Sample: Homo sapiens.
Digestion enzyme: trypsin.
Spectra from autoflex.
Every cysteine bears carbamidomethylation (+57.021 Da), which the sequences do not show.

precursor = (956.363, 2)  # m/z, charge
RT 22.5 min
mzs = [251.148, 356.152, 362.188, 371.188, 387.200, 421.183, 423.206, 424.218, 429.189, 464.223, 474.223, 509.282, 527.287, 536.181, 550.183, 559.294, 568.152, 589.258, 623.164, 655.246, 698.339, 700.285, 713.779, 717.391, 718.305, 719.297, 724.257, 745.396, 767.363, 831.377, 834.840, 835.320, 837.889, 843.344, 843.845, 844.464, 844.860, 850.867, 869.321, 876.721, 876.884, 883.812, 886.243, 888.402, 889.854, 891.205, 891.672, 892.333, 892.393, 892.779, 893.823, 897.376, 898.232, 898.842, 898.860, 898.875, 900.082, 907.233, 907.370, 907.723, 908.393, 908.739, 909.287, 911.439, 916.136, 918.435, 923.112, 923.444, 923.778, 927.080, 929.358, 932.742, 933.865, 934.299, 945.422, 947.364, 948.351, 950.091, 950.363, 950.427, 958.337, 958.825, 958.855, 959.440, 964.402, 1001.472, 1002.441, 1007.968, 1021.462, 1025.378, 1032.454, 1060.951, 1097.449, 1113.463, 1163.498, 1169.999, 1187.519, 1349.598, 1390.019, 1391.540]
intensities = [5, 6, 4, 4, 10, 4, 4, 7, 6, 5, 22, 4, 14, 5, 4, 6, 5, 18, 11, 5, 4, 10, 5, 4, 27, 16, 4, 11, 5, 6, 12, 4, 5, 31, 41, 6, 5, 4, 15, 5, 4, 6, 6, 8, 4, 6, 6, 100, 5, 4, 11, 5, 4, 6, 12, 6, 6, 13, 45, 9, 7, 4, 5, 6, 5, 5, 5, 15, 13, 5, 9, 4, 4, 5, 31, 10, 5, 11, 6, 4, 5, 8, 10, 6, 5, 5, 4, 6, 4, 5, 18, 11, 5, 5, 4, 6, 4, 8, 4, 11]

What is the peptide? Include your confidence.
#1 GAPS(ph)QDDESGGIEDSPDR, firm

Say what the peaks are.
387.200: y3, 423.206: b5-98, 474.223: y4, 589.258: y5, 623.164: PS(ph)QDD internal, 700.285: y6-18, 718.305: y6, 831.377: y7, 843.344: y16-98(2+), 843.845: y16-98(2+) isotope, 869.321: b9-98, 883.812: y16-17(2+), 888.402: y8, 892.333: y16(2+), 907.370: precursor-98(2+), 945.422: y9, 947.364: precursor-18(2+), 1032.454: y10, 1391.540: y13